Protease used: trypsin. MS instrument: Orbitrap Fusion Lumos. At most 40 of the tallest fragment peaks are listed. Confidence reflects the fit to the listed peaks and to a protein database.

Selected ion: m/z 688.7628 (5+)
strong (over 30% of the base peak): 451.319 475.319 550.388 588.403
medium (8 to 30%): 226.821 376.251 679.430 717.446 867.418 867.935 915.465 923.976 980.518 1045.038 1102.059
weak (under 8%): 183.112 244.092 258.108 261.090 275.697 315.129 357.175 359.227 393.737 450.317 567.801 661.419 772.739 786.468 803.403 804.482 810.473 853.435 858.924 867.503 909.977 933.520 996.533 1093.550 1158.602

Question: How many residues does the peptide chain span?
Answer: It contains 25 residues.

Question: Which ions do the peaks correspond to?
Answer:
451.319 y1
550.388 y2
275.697 y2^2
679.430 y3
810.473 y4
996.533 y6
376.251 b1
475.319 b2
588.403 b3
717.446 b4
804.482 b5
933.520 b6
803.403 b12^2
923.976 b14^2
980.518 b15^2
1045.038 b16^2
1102.059 b17^2
1158.602 b18^2
661.419 y3-H2O
786.468 b5-H2O
858.924 b13-NH3^2
915.465 b14-NH3^2
1093.550 b17-NH3^2
244.092 int EN
258.108 int QE
261.090 int ME
315.129 int QEG
357.175 int DQL

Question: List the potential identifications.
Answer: [TMTpro]-AVIESENSAERDQLLENLQEGMEVK[TMTpro]
Chance of being right: 0.99

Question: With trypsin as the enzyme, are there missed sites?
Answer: Missed cleavage count: 1; located after R11.